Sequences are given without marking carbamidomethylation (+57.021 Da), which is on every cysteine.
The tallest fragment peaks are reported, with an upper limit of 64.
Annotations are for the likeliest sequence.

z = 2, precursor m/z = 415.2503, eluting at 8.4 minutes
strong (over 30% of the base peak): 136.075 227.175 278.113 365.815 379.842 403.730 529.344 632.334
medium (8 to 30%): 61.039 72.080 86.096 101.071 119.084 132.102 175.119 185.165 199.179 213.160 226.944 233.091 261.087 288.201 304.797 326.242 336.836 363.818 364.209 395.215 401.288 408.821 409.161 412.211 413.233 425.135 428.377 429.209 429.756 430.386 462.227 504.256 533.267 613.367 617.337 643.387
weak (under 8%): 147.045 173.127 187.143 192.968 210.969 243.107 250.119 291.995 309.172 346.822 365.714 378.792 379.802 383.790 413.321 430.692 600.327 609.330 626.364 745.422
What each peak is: 72.080 imm V, 86.096 imm L/I, 175.119 y(1)+, 185.165 a(2)+, 213.160 b(2)+, 309.172 y(5)++, 326.242 b(3)+, 365.714 y(6)++, 504.256 y(4)+, 600.327 y(5)-NH3+, 617.337 y(5)+
Proposed peptide: VLIPMTR 0.30; or VLLGYHK 0.05
The evidence is split between these peptides.

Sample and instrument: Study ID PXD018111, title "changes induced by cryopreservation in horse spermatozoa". The biological source of the sample is Equus caballus. The sample: material: spermatozoa; method: UHPLC-Q-TOF MS/MS, positive mode. Protein cleavage by trypsin. How were the ions fragmented? By CID.